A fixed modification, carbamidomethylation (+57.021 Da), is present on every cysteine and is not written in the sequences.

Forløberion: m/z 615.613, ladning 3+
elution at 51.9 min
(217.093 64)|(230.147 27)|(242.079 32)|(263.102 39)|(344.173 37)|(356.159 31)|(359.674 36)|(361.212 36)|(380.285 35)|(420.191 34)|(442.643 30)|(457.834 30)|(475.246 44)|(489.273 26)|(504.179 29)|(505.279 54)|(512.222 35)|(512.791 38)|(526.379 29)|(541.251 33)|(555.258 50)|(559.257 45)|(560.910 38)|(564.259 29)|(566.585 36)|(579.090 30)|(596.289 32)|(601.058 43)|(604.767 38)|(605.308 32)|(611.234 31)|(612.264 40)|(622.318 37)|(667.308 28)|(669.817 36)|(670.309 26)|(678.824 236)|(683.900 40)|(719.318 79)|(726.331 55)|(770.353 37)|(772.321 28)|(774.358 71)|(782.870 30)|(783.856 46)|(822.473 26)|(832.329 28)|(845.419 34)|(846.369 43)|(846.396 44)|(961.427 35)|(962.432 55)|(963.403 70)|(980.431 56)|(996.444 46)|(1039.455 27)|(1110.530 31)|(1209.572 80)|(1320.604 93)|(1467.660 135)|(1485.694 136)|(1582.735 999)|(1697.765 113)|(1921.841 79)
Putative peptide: FDPEFTKQDDFNVDK
Confidence: almost certain, 99%
PTMs: none; Theoretical neutral mass: 1843.8265 Da; Share of listed intensity explained: 54%; Cleavages seen: 8 of 14; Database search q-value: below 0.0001; Protein match: Thyroxine-binding globulin (LOC116057271, A0A8D0ATM5); Residues: 233-247; Precursor neutral mass: 1843.817 Da; Order taken from the database: T6-K7, Q8-D10, N12-K15
Peak identities: 475.25 is y4; 622.32 is y5; 980.43 is y8; 1209.57 is y10; 678.82 is y11 2+; 1485.69 is y12; 1582.74 is y13; 1697.77 is y14; 263.10 is b2; 612.26 is b10 2+; 963.40 is y8-NH3; 596.29 is y10-H2O 2+; 669.82 is y11-H2O 2+; 670.31 is y11-NH3 2+; 1467.66 is y12-H2O; 782.87 is y13-H2O 2+; 230.15 is internal-TK; 505.28 is internal-FTKQ

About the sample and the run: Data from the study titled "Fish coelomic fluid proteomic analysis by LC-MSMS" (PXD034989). Protease used: trypsin. The mass spectrometer was timsTOF Pro.